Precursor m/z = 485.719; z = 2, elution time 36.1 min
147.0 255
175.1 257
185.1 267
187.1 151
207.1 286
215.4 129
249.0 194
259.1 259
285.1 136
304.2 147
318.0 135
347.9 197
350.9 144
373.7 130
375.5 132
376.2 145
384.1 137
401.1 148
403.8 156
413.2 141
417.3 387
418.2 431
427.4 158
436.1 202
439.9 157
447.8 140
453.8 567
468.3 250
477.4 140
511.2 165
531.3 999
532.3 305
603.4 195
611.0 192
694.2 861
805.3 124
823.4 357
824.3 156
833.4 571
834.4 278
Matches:
  M[Oxidation]EYLNER	99%
Chemical formula: C40H63N11O15S
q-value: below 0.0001
Protein match: AraC family transcriptional regulator (HMPREF0389_01540, D6GTV1)
Species: Filifactor alocis
Observed mass: 969.423 Da
Fragment ions:
147.0 255 unassigned
175.1 257 y1
185.1 267 unassigned
187.1 151 unassigned
207.1 286 unassigned
215.4 129 unassigned
249.0 194 a2
259.1 259 b2-H2O
285.1 136 unassigned
304.2 147 y2
318.0 135 unassigned
347.9 197 y5++
350.9 144 unassigned
373.7 130 unassigned
375.5 132 unassigned
376.2 145 unassigned
384.1 137 unassigned
401.1 148 y3-NH3
403.8 156 unassigned
413.2 141 unassigned
417.3 387 unassigned
418.2 431 y3
427.4 158 unassigned
436.1 202 unassigned
439.9 157 unassigned
447.8 140 unassigned
453.8 567 unassigned
468.3 250 unassigned
477.4 140 unassigned
511.2 165 unassigned
531.3 999 y4
532.3 305 y4 13C
603.4 195 unassigned
611.0 192 unassigned
694.2 861 y5
805.3 124 y6-H2O
823.4 357 y6
824.3 156 y6 13C
833.4 571 unassigned
834.4 278 unassigned

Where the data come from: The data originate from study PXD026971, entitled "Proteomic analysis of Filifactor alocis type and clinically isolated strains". Organism of origin: Filifactor alocis. Experimental condition: material: cells; medium: fastidious anaerobe agar; time: 3 days; extract: tryptic digest (PreOmics iST). Digestion enzyme: trypsin. Measured on Orbitrap Fusion (HCD). Fragments were measured at unit resolution, so match them within 0.5 m/z.